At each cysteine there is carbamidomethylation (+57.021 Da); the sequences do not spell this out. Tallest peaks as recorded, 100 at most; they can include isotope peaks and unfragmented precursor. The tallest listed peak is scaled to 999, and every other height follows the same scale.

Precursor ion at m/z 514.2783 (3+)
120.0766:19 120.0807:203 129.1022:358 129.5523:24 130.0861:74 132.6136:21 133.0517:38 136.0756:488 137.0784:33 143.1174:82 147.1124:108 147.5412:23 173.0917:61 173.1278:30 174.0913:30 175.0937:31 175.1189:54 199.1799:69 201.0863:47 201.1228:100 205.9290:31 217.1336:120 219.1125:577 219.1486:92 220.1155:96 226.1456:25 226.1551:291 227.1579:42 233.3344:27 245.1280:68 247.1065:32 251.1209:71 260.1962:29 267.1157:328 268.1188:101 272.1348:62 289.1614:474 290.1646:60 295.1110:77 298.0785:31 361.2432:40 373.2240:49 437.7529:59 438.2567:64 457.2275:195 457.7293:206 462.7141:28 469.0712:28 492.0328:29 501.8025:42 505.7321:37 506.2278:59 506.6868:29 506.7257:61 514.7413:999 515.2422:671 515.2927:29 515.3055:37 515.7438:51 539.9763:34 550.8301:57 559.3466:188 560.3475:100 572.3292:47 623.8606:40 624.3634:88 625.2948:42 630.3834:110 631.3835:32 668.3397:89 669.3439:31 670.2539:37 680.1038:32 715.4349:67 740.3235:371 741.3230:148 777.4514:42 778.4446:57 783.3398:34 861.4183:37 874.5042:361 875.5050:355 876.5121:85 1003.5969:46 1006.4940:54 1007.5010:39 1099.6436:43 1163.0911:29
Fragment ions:
147.11	y1 +K
260.20	y2 +L
361.24	y3 +T
559.35	y5 +PT
630.38	y6 +A
777.45	y7 +F
874.50	y8 +P
437.75	y8++
501.80	y9++ +K
1099.64	y10 +P
623.86	y11++ +F
295.11	b2 +YM
129.10	y1-H2O
130.09	y1-NH3
267.12	a2
373.22	int FPK
120.08	immonium F
136.08	immonium Y
137.08	immonium Y isotope
268.12	a2 isotope
438.26	y8++ isotope
560.35	y5 isotope
631.38	y6 isotope
875.51	y8 isotope
876.51	y8 2nd isotope
First choice: YMFPKPFAPTTLK, probability 99%
Mods: none; Elemental formula: C76H113N15O17S; Calculated monoisotopic mass: 1539.8160 Da; Intensity explained: 34%; Cleavages seen: 10 of 12; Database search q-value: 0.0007; Measured neutral mass: 1539.813 Da; Order not fixed by the main ion series: Y1-M2, P9-T10

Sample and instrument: Proteolytic enzyme: trypsin. Spectrometer: Orbitrap Fusion.